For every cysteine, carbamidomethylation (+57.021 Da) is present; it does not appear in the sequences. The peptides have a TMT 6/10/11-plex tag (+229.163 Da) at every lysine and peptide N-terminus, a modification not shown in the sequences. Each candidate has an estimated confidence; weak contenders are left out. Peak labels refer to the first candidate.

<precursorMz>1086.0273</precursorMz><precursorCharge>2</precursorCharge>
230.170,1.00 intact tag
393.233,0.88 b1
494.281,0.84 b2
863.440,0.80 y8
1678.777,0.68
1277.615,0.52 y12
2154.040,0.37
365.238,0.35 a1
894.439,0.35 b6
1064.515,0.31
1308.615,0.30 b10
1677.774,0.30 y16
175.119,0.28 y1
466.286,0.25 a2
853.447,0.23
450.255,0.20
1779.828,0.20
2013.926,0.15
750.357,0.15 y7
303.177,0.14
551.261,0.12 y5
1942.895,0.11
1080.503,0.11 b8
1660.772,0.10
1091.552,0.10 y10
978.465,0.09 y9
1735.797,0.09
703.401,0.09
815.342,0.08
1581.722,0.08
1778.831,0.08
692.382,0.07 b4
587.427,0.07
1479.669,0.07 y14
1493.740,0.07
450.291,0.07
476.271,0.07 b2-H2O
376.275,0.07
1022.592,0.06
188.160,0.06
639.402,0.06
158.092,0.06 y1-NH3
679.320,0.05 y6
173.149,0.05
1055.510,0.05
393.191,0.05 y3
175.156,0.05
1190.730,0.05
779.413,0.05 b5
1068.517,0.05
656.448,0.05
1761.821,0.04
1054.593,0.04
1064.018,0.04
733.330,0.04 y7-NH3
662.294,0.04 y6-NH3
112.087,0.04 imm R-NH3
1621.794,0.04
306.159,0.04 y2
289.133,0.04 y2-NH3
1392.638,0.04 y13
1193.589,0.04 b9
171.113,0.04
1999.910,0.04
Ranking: {"YTPTSDGELDIAQGTSMR": 0.99}
Mods: only the fixed ones | Molecular formula: C88[13C]4H148N23[15N]O34S | Error: -0.7 ppm | Protein's organism: Staphylococcus aureus | Observed mass: 2170.040 Da | Order not fixed by the main ion series: P3-T4, G7-E8, G14-T15

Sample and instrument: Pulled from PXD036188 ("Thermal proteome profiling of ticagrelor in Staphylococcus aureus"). In terms of species, the sample is from Staphylococcus aureus. The sample: tmt mix: ticagrelor doses and temperatures (2D thermal proteome profiling). Digestion protease: trypsin. Spectra from Q Exactive.